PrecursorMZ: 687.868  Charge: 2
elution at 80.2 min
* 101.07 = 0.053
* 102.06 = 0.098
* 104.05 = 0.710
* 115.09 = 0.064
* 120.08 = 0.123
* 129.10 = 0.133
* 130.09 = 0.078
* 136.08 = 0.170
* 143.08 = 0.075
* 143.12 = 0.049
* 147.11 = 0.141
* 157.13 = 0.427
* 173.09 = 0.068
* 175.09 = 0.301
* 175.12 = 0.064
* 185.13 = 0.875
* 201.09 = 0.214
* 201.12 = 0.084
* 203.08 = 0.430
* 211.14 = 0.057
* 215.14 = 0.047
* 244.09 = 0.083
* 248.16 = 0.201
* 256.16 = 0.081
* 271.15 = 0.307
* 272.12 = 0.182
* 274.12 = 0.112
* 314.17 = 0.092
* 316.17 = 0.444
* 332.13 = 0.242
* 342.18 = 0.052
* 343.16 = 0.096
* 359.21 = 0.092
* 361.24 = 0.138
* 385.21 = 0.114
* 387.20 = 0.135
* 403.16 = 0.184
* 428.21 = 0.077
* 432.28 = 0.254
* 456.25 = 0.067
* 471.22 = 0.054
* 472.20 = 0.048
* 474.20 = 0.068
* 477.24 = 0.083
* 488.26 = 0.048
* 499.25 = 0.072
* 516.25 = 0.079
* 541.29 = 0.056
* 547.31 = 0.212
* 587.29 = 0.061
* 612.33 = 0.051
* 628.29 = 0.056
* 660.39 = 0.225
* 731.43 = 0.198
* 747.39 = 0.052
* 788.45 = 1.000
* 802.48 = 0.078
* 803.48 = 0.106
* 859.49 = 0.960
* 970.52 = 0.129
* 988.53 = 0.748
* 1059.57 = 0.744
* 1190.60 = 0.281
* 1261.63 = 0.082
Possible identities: {"LAMAEAGALDALTK": "99%"}
Mods: none | Molecular formula: C59H103N15O20S | Stretches of unproven order: none
Assigned peaks: y(1) +K (147.11), y(2) +T (248.16), y(3) +L (361.24), y(4) +A (432.28), y(5) +D (547.31), y(6) +L (660.39), y(7) +A (731.43), y(8) +G (788.45), y(9) +A (859.49), y(10) +E (988.53), y(11) +A (1059.57), y(12) +M (1190.60), y(13) +A (1261.63), b(2) +LA (185.13), b(3) +M (316.17), b(4) +A (387.20), b(5) +E (516.25), b(6) +A (587.29), y(1)-H2O (129.10), y(1)-NH3 (130.09), y(10)-H2O (970.52), a(2) (157.13), a(4) (359.21), a(5) (488.26), int AE-CO (173.09), int AM-CO (175.09), int AE (201.09), int AM (203.08), int LT (215.14), int AEA (272.12), int AMA (274.12), int MAE (332.13), int AMAE (403.16), E immonium (102.06), M immonium (104.05)

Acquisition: The sample originates from Marchantia polymorpha. Conditions of this sample: run type: fraction series; material: thallus with rhizoids; pooled conditions: Tak-1, Tak-2, Mpfer-1, Mpmri-1; extract: strong cation exchange fractionation; fraction: SCX fraction 5. Digestion was done with trypsin. Acquisition: HCD on Q Exactive Plus.